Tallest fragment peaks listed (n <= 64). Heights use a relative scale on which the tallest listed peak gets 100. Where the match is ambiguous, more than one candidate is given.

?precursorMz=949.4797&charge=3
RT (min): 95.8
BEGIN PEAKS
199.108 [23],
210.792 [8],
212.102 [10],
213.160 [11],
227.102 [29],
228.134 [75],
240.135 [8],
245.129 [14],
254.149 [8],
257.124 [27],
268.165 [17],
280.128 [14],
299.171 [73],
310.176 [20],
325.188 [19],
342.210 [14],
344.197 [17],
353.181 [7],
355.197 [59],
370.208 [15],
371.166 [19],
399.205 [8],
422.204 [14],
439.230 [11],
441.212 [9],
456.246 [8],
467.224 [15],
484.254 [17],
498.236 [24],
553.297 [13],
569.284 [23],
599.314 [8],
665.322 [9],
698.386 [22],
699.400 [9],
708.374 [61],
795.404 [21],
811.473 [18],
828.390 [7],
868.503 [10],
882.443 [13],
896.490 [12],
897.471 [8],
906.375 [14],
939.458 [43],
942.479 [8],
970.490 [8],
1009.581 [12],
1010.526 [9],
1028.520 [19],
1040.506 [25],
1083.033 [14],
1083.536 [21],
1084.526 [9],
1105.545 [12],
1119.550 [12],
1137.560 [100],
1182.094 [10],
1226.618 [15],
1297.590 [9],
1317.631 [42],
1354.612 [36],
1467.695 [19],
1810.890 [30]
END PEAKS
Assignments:
mz,ion
310.176,y2 +YK
441.212,y3 +M
498.236,y4 +G
708.374,y6 +PL
795.404,y7 +S
882.443,y8 +S
939.458,y9 +G
1040.506,y10 +T
1137.560,y11 +P
569.284,y11(2+)
1297.590,y12 +C(+57.02)
1354.612,y13 +G
1467.695,y14 +L
1810.890,y17 +PFV
1083.033,y20(2+) +PEK
1182.094,y22(2+) +PT
228.134,b2 +IN
299.171,b3 +A
370.208,b4 +A
484.254,b5 +N
1119.550,y11-H2O
353.181,b4-NH3
467.224,b5-NH3
665.322,b7-NH3
199.108,int(PT)
212.102,int(NP)
213.160,int(VL)
227.102,int(PE)
245.129,int(PF)
257.124,int(NAA)
268.165,int(PLG)
344.197,int(PFV)
355.197,int(PEK)
371.166,int(NAAN)
399.205,int(PLGM)
456.246,int(TPEK)
553.297,int(PTPEK)
599.314,int(PEKPF)
698.386,int(PEKPFV)
1083.536,y20(2+) iso1
Ranking:
  INAANPTPEKPFVLGC(+57.02)PTGSSPLGMYK, firm
Modifications: carbamidomethylation on C16 | Formula: C127H200N32O38S2 | Monoisotopic mass: 2845.4143 Da | Precursor mass error: +1.1 ppm | Bond coverage: 18 of 26 | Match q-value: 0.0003 | Order not shown by the fragments: I1-N2, P6-T7, P8-K10, P11-V13, P22-L23, Y26-K27

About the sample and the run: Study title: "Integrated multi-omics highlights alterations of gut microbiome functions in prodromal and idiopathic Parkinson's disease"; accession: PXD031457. Protease used: trypsin. Which instrument? Q Exactive HF.